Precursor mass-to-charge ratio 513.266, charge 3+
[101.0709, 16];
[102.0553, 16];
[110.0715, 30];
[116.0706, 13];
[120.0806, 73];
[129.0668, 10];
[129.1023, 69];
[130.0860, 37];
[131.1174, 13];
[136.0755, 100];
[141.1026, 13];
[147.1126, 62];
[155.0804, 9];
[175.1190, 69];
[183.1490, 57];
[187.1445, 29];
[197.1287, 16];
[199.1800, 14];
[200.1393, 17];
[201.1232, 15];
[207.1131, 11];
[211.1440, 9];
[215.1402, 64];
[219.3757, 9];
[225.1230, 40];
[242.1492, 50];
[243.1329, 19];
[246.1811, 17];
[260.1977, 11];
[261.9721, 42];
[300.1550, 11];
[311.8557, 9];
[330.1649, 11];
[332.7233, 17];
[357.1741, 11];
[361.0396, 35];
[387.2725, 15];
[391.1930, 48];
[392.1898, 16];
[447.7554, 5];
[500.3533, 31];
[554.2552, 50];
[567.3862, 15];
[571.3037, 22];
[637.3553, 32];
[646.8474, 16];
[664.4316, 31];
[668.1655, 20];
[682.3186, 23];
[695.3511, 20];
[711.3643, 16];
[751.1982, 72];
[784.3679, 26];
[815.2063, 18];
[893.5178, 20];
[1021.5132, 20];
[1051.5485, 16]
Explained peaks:
175.1190 → y1
391.1930 → y3
554.2552 → y4
682.3186 → y5
392.1898 → y6 2+
242.1492 → b2
571.3037 → b5
225.1230 → b2-NH3
330.1649 → internal-LDT
357.1741 → internal-QLD
101.0709 → immonium Q
102.0553 → immonium E
136.0755 → immonium Y
Putative peptide: IQLDTLATQYSER
ID confidence: high
Mods: none
Theoretical neutral mass: 1536.7784 Da
Share of listed intensity explained: 30%
Protein match: AT22944p (tous, Q8IHA3)
Species: Drosophila melanogaster
Order taken from the database: I1-Q2, L3-T5, L6-A7, S11-E12

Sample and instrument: Taxon: Drosophila melanogaster. Experimental condition: strain: w1118; material: sperm from seminal vesicles; time: 7 days old; medium: cornmeal medium. enzyme=trypsin. The spectra were recorded on Q Exactive.